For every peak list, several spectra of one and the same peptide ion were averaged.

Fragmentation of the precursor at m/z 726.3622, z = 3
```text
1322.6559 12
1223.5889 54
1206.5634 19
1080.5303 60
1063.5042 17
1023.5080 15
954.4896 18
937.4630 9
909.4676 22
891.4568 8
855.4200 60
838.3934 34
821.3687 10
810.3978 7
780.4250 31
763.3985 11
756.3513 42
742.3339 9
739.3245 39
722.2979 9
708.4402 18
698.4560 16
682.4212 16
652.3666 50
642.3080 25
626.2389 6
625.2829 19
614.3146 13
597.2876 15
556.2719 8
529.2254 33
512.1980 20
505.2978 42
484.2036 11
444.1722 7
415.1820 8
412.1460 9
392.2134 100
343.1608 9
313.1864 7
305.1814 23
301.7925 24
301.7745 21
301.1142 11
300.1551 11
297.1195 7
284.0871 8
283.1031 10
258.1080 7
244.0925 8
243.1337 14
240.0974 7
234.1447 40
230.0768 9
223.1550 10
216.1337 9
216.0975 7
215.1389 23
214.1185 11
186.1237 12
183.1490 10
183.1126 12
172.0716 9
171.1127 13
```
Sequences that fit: {"LGEDNINVVE(me)GNEQFISASK": "almost certain"}
Modifications: methylation on E10 | Explained intensity: 82% | Backbone bonds with an ion: 17 of 19
Matched peaks: b2 at 171.11, int GN at 172.07, int NV-28 at 186.12, int NV at 214.12, int VE(me)-28 at 215.14, int NE-28 at 216.10, y2-18 at 216.13, int DN at 230.08, y2 at 234.14, int EQ-18 at 240.10, int VE(me) at 243.13, int NE at 244.09, int EQ at 258.11, int GNE-18 at 283.10, b3 at 300.16, int GNE at 301.11, y3 at 305.18, int NVV at 313.19, int DNI at 343.16, y4 at 392.21, b4 at 415.18, int E(me)GNE at 444.17, y5 at 505.30, b5-17 at 512.20, b5 at 529.23, a6 at 614.31, b6-17 at 625.28, b6 at 642.31, y6 at 652.37, b7-17 at 739.32, b7 at 756.35, y7-17 at 763.40, y7 at 780.43, b8-17 at 838.39, b8 at 855.42, y8-18 at 891.46, y8 at 909.47, b9-17 at 937.46, b9 at 954.49, y9 at 1023.51, y10-17 at 1063.50, y10 at 1080.53, y11-17 at 1206.56, y11 at 1223.59, y12 at 1322.66

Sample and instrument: Taxon: Escherichia coli. Tandem mass spectra were obtained by HCD.